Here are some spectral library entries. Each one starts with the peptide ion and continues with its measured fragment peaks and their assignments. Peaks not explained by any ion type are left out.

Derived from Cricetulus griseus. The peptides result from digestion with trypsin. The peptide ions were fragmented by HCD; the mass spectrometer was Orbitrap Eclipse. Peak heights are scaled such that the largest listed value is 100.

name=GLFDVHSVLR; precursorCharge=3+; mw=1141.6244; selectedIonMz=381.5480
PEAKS
120.081: 35 immonium F
143.117: 100 a2
158.092: 2 y1-NH3
171.113: 11 b2
175.118: 11 y1
187.108: 5 internal SV
233.165: 5 internal LF-CO
235.108: 7 internal FD-CO
237.134: 8 internal VH
261.160: 2 internal LF
263.103: 17 internal FD
271.176: 3 y2-NH3
288.202: 4 y2
297.179: 12 y5-H2O++
306.185: 47 y5++
324.167: 2 internal VHS
346.713: 9 y6-H2O++
352.163: 2 internal DVH
355.718: 23 y6++
387.272: 5 y3
413.231: 19 y7++
474.302: 45 y4
477.762: 7 y8-H2O++
486.765: 35 y8++
499.227: 3 internal FDVH
593.345: 2 y5-H2O
611.361: 33 y5
710.431: 11 y6
How sure: 0.99

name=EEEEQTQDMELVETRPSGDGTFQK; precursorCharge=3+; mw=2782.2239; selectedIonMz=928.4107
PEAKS
231.098: 21 a2
240.096: 6 internal EQ-H2O
241.081: 44 b2-H2O
258.109: 8 internal EQ
259.091: 41 b2
369.139: 5 internal EEQ-H2O
370.121: 21 b3-H2O
387.147: 6 internal EEQ
388.137: 12 b3
499.165: 10 b4-H2O
580.303: 17 y5
597.299: 12 y11++
627.229: 6 b5-H2O
661.817: 37 y12++
711.354: 15 y13++
728.271: 9 b6-H2O
767.891: 26 y14++
832.413: 19 y15++
897.937: 40 y16++
936.439: 11 y9
955.455: 61 y17++
1010.479: 8 y18-H2O++
1010.975: 28 y18-NH3++
1019.478: 48 y18++
1070.005: 100 y19++
1125.028: 12 y20-H2O++
1125.525: 33 y20-NH3++
1134.038: 38 y20++
1189.552: 11 y21-H2O++
1193.586: 7 y11
1198.552: 29 y21++
1263.086: 19 y22++
1322.625: 15 y12
1421.708: 7 y13
How sure: 0.99

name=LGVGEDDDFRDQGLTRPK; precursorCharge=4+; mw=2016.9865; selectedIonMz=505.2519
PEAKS
157.096: 14 internal GV
159.076: 19 internal GE-CO
171.112: 17 b2
187.071: 22 internal GE
187.144: 7 internal LT-CO
197.128: 10 internal LT-H2O
215.139: 15 internal LT
244.092: 6 internal DQ
501.311: 20 y4
583.609: 6 y15+++
583.945: 9 y15+++ isotope
609.341: 39 y10++
666.855: 21 y11++
671.422: 8 y6
724.366: 30 y12++
773.371: 7 y13-NH3++
781.879: 81 y13++
846.402: 12 y14++
865.907: 11 y15-H2O++
866.408: 18 y15-NH3++
874.912: 100 y15++
914.504: 6 y8
How sure: 0.99

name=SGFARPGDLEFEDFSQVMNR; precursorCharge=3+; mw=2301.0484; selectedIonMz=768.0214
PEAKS
175.119: 35 y1
274.118: 20 b3-H2O
289.162: 25 y2
383.192: 30 internal PGDL
420.203: 38 y3
515.752: 27 b10++
519.269: 69 b5
647.328: 41 y5
734.360: 81 y6
788.365: 39 b8
881.438: 43 y7
901.450: 29 b9
996.456: 64 y8
1030.491: 100 b10
1125.495: 40 y9
1177.560: 19 b11
1421.642: 39 b13
How sure: 0.99

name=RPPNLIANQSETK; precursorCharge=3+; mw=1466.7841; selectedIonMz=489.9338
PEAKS
230.148: 11 y2-H2O
248.160: 11 y2
289.676: 12 b5++
464.233: 11 y4
465.255: 74 b4
550.343: 22 a5
578.340: 100 b5
691.423: 13 b6
706.332: 30 y6
760.348: 11 y7-NH3
777.370: 81 y7
How sure: 0.99